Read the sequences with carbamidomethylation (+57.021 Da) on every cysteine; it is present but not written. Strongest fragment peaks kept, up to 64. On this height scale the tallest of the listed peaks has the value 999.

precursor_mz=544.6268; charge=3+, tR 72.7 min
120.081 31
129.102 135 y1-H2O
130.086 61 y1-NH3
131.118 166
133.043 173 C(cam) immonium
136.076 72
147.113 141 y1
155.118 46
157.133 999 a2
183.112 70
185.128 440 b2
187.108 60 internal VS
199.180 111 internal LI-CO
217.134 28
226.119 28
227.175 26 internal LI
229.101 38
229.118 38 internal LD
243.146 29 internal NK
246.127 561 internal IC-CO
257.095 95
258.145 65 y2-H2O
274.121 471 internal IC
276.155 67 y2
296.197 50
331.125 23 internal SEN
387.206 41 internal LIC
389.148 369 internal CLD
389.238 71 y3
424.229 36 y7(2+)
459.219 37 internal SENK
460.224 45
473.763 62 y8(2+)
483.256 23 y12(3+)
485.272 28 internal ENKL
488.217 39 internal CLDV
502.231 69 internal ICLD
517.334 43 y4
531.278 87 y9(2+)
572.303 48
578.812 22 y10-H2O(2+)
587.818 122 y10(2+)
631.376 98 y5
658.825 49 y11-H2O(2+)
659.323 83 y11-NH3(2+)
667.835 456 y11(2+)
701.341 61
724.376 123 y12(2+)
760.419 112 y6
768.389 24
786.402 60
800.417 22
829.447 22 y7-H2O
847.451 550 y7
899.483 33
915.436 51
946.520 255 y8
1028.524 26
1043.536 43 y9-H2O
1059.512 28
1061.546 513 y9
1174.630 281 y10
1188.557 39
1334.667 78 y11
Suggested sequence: ALICLDVSENKLEK, probability 0.99
Modifications: only the fixed ones; Chemical formula: C70H122N18O24S; Calculated mass: 1630.8600 Da; Mass error: -0.9 ppm; Backbone bonds with an ion: 12 of 13; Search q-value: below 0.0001; Protein match: Protein lap4 isoform X1 (LOC113496801, A0A7E5VUW9); Position in protein: 221-234; Protein's organism: Trichoplusia ni; Order not shown by the fragments: A1-L2

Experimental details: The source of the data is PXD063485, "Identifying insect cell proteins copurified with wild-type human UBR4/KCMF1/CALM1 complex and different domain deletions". The sample derives from Trichoplusia ni. Sample conditions: strain: High Five cells; material: purified recombinant human UBR4/KCMF1/CALM1 complex with copurified insect proteins; extract: HisTrap affinity and size-exclusion purification. Enzymatic digestion was performed using trypsin. Instrument: Orbitrap Exploris 480 (fragmentation by HCD).